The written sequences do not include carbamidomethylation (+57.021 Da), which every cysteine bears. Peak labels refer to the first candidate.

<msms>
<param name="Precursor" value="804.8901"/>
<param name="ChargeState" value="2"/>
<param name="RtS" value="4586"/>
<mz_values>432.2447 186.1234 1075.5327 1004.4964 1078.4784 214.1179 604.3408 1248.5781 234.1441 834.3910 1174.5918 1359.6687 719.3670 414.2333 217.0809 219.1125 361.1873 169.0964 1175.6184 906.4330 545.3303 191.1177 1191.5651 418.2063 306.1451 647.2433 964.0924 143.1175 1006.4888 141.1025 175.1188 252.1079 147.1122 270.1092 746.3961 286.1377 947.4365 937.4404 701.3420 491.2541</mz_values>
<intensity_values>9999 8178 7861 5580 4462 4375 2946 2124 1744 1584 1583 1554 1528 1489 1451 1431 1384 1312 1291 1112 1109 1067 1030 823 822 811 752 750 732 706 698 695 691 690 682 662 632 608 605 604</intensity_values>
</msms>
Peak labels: 147.1122 -> y1 +K, 234.1441 -> y2 +S, 432.2447 -> y4 +PT, 545.3303 -> y5 +L, 746.3961 -> y7 +SN, 906.4330 -> y8 +C, 1078.4784 -> y10 +GD, 1191.5651 -> y11 +I, 1248.5781 -> y12 +G, 214.1179 -> b2 +NV, 361.1873 -> b3 +F, 418.2063 -> b4 +G, 414.2333 -> y4-H2O, 186.1234 -> a2, 286.1377 -> int(IGD)
Matches: {"NVFGIGDCSNLPTSK": "99%"}
Molecular formula: C68H109N19O24S
Calculated mass: 1607.7614 Da
Precursor mass error: +2.7 ppm
Explained intensity: 51%
From protein: Sulfide:quinone oxidoreductase, mitochondrial (g.31500, A0A1B6G3B2)
Position in protein: 315-329
Precursor neutral mass: 1607.766 Da
Order taken from the database: N1-V2, G6-D7, S9-N10, P12-T13

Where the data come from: Experimental condition: organism: Cuerna striata; material: spermatostyles (pooled from several males); extract: SDS-PAGE gel slice, in-gel tryptic digest; fraction: gel slice 3. Digest: trypsin. The instrument in this experiment was Orbitrap Fusion Lumos.